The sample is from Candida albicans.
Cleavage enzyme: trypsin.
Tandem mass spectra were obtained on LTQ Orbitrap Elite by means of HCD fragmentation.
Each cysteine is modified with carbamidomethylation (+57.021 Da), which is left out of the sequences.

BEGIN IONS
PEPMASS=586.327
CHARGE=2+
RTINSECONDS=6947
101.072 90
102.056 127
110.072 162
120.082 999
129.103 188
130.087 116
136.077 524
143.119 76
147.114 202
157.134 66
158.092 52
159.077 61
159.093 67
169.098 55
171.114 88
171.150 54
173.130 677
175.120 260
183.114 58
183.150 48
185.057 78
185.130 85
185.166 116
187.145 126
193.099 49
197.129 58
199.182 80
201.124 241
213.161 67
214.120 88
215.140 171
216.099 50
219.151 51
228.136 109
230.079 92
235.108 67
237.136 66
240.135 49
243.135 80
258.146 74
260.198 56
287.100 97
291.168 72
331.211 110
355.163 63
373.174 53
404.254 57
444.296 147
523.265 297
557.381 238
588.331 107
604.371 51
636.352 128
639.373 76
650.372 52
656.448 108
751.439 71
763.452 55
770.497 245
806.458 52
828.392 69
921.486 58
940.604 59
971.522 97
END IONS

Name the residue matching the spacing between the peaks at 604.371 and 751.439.
The gap comes to 147.068. The residue that fits is phenylalanine (F), residue mass 147.068.

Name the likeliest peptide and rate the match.
- SLGYFSILGSK - confident, 99%

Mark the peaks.
y1 147.114, y3 291.168, y4 404.254, y6 604.371, y7 751.439, y9 971.522, b2 201.124, b3 258.146, y1-H2O 129.103, y1-NH3 130.087, b2-H2O 183.114, b3-H2O 240.135, a2 173.130, internal-LG-CO 143.119, internal-LG 171.114, internal-FS 235.108, F immonium 120.082, Y immonium 136.077

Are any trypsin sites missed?
No site was missed.